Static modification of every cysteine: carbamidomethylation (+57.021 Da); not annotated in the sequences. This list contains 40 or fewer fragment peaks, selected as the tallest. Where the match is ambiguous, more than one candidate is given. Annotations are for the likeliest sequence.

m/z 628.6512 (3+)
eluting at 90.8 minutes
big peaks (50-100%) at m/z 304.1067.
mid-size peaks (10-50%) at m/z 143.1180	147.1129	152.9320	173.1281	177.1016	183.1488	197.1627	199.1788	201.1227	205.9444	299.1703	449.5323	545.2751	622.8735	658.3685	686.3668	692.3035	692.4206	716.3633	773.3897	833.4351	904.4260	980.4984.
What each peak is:
- y1, 147.1129
- y4, 545.2751
- y5, 658.3685
- y6, 773.3897
- y7, 904.4260
- b6, 686.3668
- b7, 833.4351
- b8, 980.4984
Suggested sequence: KLSVEEFFMDLHNFK - 0.99
Chemical formula: C88H130N20O24S | Calculated mass: 1882.9288 Da | Precursor mass error: +1.6 ppm | Bond coverage: 7 of 14 | Protein: DIAPH1 protein (A0ABI0P1R2) | Location: 23-37 | Protein's organism: Bos taurus

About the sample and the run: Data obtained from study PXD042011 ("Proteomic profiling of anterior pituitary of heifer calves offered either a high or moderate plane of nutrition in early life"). Sample species: Bos taurus. The sample: material: anterior pituitary; time: 21 weeks of age. Protease used: trypsin. Measured on Q Exactive HF (HCD).